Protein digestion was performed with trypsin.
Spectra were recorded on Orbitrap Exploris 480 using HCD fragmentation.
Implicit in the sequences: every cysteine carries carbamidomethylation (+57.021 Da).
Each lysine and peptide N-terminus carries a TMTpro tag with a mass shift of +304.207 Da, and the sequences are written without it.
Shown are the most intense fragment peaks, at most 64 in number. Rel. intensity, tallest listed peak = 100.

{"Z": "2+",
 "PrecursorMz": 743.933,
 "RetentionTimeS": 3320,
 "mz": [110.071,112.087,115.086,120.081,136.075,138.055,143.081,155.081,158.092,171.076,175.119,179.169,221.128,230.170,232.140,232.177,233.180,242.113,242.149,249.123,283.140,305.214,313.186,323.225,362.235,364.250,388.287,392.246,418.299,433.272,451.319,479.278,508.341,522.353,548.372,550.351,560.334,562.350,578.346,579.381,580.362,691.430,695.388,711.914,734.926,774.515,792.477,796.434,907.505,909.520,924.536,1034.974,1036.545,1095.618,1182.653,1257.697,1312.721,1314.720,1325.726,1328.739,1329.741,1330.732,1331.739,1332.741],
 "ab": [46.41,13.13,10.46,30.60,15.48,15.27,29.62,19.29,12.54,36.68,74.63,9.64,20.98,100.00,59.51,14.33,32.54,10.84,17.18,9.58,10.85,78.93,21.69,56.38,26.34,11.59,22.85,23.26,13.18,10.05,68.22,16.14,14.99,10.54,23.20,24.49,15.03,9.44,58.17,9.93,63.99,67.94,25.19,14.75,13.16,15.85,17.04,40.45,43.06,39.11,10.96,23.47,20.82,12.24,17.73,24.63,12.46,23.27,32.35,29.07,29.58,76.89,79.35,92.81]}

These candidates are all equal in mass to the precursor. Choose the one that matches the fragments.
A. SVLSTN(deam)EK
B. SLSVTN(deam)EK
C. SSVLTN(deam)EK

C fits best. Matches (b and y ions) = 10 for A, 10 for B and 13 for C.

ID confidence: very strong, 99%
Annotation: 305.214 intact tag | 364.250 a1 | 392.246 b1 | 451.319 y1 | 479.278 b2 | 550.351 a3 | 560.334 b3-H2O | 562.350 y2-H2O | 578.346 b3 | 580.362 y2 | 691.430 b4 | 695.388 y3 | 734.926 precursor-H2O++ | 792.477 b5 | 796.434 y4 | 907.505 b6 | 909.520 y5 | 1036.545 b7 | 1095.618 y7